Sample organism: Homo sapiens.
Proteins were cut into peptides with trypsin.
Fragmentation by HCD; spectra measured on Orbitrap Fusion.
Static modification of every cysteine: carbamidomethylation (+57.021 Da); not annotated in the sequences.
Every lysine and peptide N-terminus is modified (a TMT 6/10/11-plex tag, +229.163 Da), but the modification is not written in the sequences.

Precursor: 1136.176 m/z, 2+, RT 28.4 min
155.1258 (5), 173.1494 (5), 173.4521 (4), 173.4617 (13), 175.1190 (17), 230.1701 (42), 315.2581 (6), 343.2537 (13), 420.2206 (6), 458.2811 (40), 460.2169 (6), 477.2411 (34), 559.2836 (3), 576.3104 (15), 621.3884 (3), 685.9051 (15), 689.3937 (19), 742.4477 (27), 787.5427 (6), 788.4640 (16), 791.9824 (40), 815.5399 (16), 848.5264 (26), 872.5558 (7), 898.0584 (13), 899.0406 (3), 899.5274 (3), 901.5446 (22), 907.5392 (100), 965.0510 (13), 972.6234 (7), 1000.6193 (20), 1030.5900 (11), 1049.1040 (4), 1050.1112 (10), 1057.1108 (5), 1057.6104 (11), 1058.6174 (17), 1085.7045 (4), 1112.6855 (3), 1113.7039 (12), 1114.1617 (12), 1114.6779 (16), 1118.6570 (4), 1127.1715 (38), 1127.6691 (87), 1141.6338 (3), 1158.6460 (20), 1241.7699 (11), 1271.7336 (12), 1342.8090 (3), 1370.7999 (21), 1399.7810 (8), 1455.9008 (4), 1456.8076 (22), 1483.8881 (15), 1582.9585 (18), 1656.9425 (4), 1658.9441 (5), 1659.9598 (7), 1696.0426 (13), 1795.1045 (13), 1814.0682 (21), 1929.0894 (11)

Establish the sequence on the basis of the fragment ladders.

In neutral form, the 2+ precursor at m/z 1136.176 has a mass of 2270.337 Da.

Starting from water plus a proton (19.018), the y series reads from the C-terminus:
y1 175.1190: +156.1012 = R
y? 420.2206: +245.1016 = a mass that would fit M + N
y? 477.2411: +57.0205 = G
y? 576.3104: +99.0693 = V
y? 689.3937: +113.0833 = L/I
y? 788.4640: +99.0703 = V
y? 901.5446: +113.0806 = L/I
y? 1030.5900: +129.0454 = E
y? 1158.6460: +128.0560 = Q
y? 1271.7336: +113.0876 = L/I
y? 1399.7810: +128.0474 = Q
y? 1456.8076: +57.0266 = G
y? 1814.0682: +357.2606 = K(+229.16)
y? 1929.0894: +115.0212 = D
What is left from the last y ion to MH+: 342.26 = L/I with the terminal +229.16

b series, read from the N-terminus, starting from a proton (1.007):
b1 343.2537: +342.2464 = L/I with the terminal +229.16
b2 458.2811: +115.0274 = D
b3 815.5399: +357.2588 = K(+229.16)
b4 872.5558: +57.0159 = G
b5 1000.6193: +128.0635 = Q
b6 1113.7039: +113.0846 = L/I
b7 1241.7699: +128.0660 = Q
b8 1370.7999: +129.0300 = E
b9 1483.8881: +113.0882 = L/I
b10 1582.9585: +99.0704 = V
b11 1696.0426: +113.0841 = L/I
b12 1795.1045: +99.0619 = V

Combined: LDKGQLQELVLVG[245.1016]R. These steps give only the mass of each gap. I and L are not distinguished.

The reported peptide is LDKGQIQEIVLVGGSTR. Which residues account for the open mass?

GST accounts for the 245.1016 gap (calc. 245.101).
Calculated mass 2270.336 Da; observed 2270.337 Da.

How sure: 99%
What each peak is: 907.5392 [y15++], 1127.6691 [parent-NH3++], 230.1701 [cleaved tag], 791.9824 [b10++], 458.2811 [b2], 1127.1715 [parent-H2O++], 477.2411 [y5], 742.4477 [b9++], 848.5264 [b11++], 1456.8076 [y14], 901.5446 [y9], 1370.7999 [b8], 1814.0682 [y15], 1158.6460 [y11], 1000.6193 [b5], 689.3937 [y7], 1582.9585 [b10], 175.1190 [y1], 788.4640 [y8], 815.5399 [b3], 576.3104 [y6], 685.9051 [b8++], 1483.8881 [b9], 965.0510 [y16++], 343.2537 [b1], 1795.1045 [b12], 898.0584 [b12++], 1696.0426 [b11], 1113.7039 [b6], 1271.7336 [y12], 1241.7699 [b7], 1929.0894 [y16], 1030.5900 [y10], 1399.7810 [y13], 972.6234 [a5], 872.5558 [b4], 787.5427 [a3], 315.2581 [a1], 460.2169 [y5-NH3], 420.2206 [y4], 1455.9008 [a9], 1085.7045 [a6], 559.2836 [y6-NH3], 1342.8090 [a8]